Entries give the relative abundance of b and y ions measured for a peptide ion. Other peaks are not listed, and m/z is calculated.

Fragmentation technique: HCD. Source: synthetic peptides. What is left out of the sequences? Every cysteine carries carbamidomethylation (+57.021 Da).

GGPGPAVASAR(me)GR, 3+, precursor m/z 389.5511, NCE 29
[115.050, 2] [b2]
[212.103, 3] [b3]
[269.124, 4] [b4]
[316.185, 3] [y6++]
[365.720, 9] [y7++]
[401.238, 13] [y8++]
[449.764, 72] [y9++]
[478.275, 100] [y10++]
[526.802, 13] [y11++]
[560.326, 1] [y5]
[631.363, 3] [y6]
[730.432, 1] [y7]

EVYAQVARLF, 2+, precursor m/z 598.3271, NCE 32
[166.086, 38] [y1]
[229.118, 37] [b2]
[279.170, 8] [y2]
[392.182, 14] [b3]
[435.271, 16] [y3]
[463.219, 3] [b4]
[506.309, 58] [y4]
[605.377, 72] [y5]
[733.436, 89] [y6]
[804.473, 90] [y7]
[917.484, 7] [b8]
[967.536, 100] [y8]
[1030.568, 4] [b9]

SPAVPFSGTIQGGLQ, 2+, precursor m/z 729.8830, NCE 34
[147.076, 100] [y1]
[185.092, 13] [b2]
[256.129, 63] [b3]
[260.160, 18] [y2]
[317.182, 2] [y3]
[355.198, 24] [b4]
[374.203, 7] [y4]
[502.262, 7] [y5]
[599.319, 4] [b6]
[686.351, 2] [b7]
[743.372, 2] [b8]
[773.415, 2] [y8]
[844.420, 8] [b9]
[957.504, 4] [b10]
[1085.563, 2] [b11]
[1104.568, 7] [y11]
[1199.605, 5] [b13]

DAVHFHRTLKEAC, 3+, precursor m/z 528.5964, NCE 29
[179.048, 63] [y1]
[187.071, 32] [b2]
[250.086, 13] [y2]
[286.140, 5] [b3]
[379.128, 3] [y3]
[423.199, 14] [b4]
[432.217, 4] [b7++]
[439.232, 8] [y7++]
[507.223, 4] [y4]
[507.761, 25] [y8++]
[539.283, 3] [b9++]
[570.267, 5] [b5]
[581.295, 62] [y9++]
[603.331, 8] [b10++]
[620.307, 1] [y5]
[649.825, 100] [y10++]
[667.852, 12] [b11++]
[699.359, 26] [y11++]
[703.370, 34] [b12++]
[721.355, 3] [y6]
[1014.515, 4] [y8]
[1161.583, 1] [y9]

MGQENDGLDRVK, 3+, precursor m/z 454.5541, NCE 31
[147.113, 7] [y1]
[189.069, 8] [b2]
[201.645, 1] [y3++]
[246.181, 2] [y2]
[315.700, 2] [y5++]
[317.128, 4] [b3]
[344.211, 16] [y6++]
[401.725, 3] [y7++]
[402.282, 12] [y3]
[458.746, 10] [y8++]
[517.309, 22] [y4]
[523.267, 19] [y9++]
[587.297, 8] [y10++]
[615.807, 100] [y11++]
[630.393, 8] [y5]
[687.415, 30] [y6]
[802.442, 12] [y7]
[916.485, 13] [y8]
[1045.527, 12] [y9]

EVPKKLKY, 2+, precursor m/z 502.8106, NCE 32
[182.081, 12] [y1]
[229.118, 11] [b2]
[310.176, 6] [y2]
[388.755, 100] [y6++]
[412.274, 7] [b7++]
[423.260, 3] [y3]
[438.289, 4] [y7++]
[551.355, 14] [y4]
[679.450, 12] [y5]
[695.445, 2] [b6]
[776.503, 62] [y6]
[823.540, 2] [b7]

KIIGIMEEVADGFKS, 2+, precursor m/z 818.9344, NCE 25
[106.050, 20] [y1]
[234.145, 53] [y2]
[242.186, 70] [b2]
[355.270, 83] [b3]
[438.235, 70] [y4]
[525.376, 90] [b5]
[624.299, 43] [y6]
[698.345, 30] [y13++]
[723.367, 27] [y7]
[766.413, 57] [b14++]
[852.410, 27] [y8]
[981.452, 53] [y9]
[1013.570, 27] [b9]
[1084.607, 27] [b10]
[1112.493, 87] [y10]
[1199.634, 43] [b11]
[1256.656, 20] [b12]
[1282.598, 70] [y12]
[1395.682, 100] [y13]
[1403.724, 43] [b13]

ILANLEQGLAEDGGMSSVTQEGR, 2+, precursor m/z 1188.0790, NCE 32
[175.119, 11] [y1]
[227.175, 36] [b2]
[232.140, 45] [y2]
[298.213, 14] [b3]
[361.183, 28] [y3]
[412.255, 52] [b4]
[489.242, 20] [y4]
[525.340, 15] [b5]
[590.289, 52] [y5]
[654.382, 10] [b6]
[689.358, 15] [y6]
[776.390, 26] [y7]
[782.441, 10] [b7]
[839.462, 21] [b8]
[863.422, 38] [y8]
[952.546, 9] [b9]
[994.462, 10] [y9]
[1023.583, 4] [b10]
[1051.484, 20] [y10]
[1108.505, 97] [y11]
[1223.532, 58] [y12]
[1352.575, 67] [y13]
[1423.612, 100] [y14]
[1536.696, 21] [y15]
[1593.717, 79] [y16]
[1721.776, 27] [y17]
[1850.818, 24] [y18]
[1963.903, 3] [y19]

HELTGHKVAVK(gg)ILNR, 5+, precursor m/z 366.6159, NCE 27
[175.119, 24] [y1]
[201.627, 2] [y3++]
[258.169, 5] [y4++]
[267.109, 43] [b2]
[289.162, 85] [y2]
[338.164, 6] [b6++]
[379.238, 7] [y5++]
[380.193, 18] [b3]
[402.246, 100] [y3]
[428.772, 3] [y6++]
[431.270, 12] [y10+++]
[438.914, 7] [b11+++]
[451.746, 16] [b8++]
[487.264, 34] [b9++]
[514.303, 3] [b13+++]
[515.330, 64] [y4]
[536.799, 33] [b10++]
[538.262, 9] [b5]
[657.867, 5] [b11++]
[675.321, 7] [b6]

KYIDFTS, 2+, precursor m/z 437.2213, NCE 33
[106.050, 100] [y1]
[207.098, 27] [y2]
[292.166, 16] [b2]
[405.250, 31] [b3]
[520.277, 56] [b4]
[667.345, 45] [b5]
[768.393, 6] [b6]

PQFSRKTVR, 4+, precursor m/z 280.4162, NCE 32
[175.119, 100] [y1]
[226.119, 11] [b2]
[274.187, 55] [y2]
[308.664, 4] [b5++]
[330.219, 7] [y5++]
[373.187, 2] [b3]
[373.735, 50] [y6++]
[375.235, 45] [y3]
[447.269, 16] [y7++]
[503.330, 22] [y4]

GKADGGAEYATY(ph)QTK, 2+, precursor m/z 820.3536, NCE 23
[147.113, 15] [y1]
[186.124, 42] [b2]
[248.160, 21] [y2]
[257.161, 16] [b3]
[372.188, 89] [b4]
[376.219, 13] [y3]
[429.209, 6] [b5]
[486.231, 13] [b6]
[557.268, 30] [b7]
[619.249, 22] [y4]
[686.310, 39] [b8]
[720.296, 33] [y5]
[727.795, 49] [y13++]
[747.301, 16] [b14++]
[791.333, 55] [y6]
[791.843, 8] [y14++]
[849.374, 36] [b9]
[920.411, 30] [b10]
[954.397, 57] [y7]
[1021.458, 14] [b11]
[1083.439, 29] [y8]
[1154.477, 6] [y9]
[1211.498, 21] [y10]
[1264.488, 14] [b12]
[1268.520, 100] [y11]
[1383.546, 38] [y12]
[1392.547, 14] [b13]
[1454.583, 47] [y13]

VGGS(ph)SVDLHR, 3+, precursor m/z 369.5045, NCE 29
[156.593, 6] [y2++]
[157.097, 9] [b2]
[175.119, 43] [y1]
[213.135, 7] [y3++]
[270.648, 2] [y4++]
[312.178, 34] [y2]
[320.182, 7] [y5++]
[363.698, 5] [y6++]
[425.262, 49] [y3]
[540.289, 100] [y4]
[639.357, 31] [y5]
[726.389, 26] [y6]